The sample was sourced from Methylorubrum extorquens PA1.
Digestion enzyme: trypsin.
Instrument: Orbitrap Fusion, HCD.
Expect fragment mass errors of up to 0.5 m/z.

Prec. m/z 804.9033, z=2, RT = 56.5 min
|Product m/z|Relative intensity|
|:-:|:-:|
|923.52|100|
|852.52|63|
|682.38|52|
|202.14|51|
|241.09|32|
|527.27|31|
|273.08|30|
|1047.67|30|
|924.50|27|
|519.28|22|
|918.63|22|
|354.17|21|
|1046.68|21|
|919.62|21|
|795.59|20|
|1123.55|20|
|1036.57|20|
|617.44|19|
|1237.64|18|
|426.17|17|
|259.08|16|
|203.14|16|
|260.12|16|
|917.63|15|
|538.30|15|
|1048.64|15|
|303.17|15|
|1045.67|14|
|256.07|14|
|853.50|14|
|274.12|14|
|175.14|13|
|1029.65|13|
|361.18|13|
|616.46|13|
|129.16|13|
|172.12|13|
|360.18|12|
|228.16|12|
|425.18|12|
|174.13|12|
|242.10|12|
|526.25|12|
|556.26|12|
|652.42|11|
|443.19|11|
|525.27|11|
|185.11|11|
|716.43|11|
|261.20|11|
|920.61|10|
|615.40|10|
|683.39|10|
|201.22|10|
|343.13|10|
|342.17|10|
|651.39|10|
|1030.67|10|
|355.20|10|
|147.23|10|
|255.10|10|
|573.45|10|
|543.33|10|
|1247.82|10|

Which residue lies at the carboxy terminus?
R (arginine).

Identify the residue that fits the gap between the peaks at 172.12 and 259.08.
The gap comes to 86.96. The residue that fits is serine (S), residue mass 87.03.

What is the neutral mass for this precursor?
It is 1607.792 Da, since (m/z − 1.00728) × 2 gives that value.

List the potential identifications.
1) NGSLNSIAGIYSEQR (almost certain)

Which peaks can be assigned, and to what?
[(172.12, "b(2)"), (175.14, "y(1)"), (241.09, "b(3)-H2O"), (259.08, "b(3)"), (303.17, "y(2)"), (354.17, "b(4)-H2O"), (519.28, "y(4)"), (556.26, "b(6)-NH3"), (682.38, "y(5)"), (683.39, "y(5) isotope"), (852.52, "y(7)"), (853.50, "y(7) isotope"), (923.52, "y(8)"), (924.50, "y(8) isotope"), (1036.57, "y(9)"), (1123.55, "y(10)"), (1237.64, "y(11)")]

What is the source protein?
Phosphoribosylformylglycinamidine synthase subunit PurQ (purQ, A0A1S1P3A1), residues 181 to 195.

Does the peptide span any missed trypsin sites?
Missed sites: 0.

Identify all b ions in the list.
b2 and b3.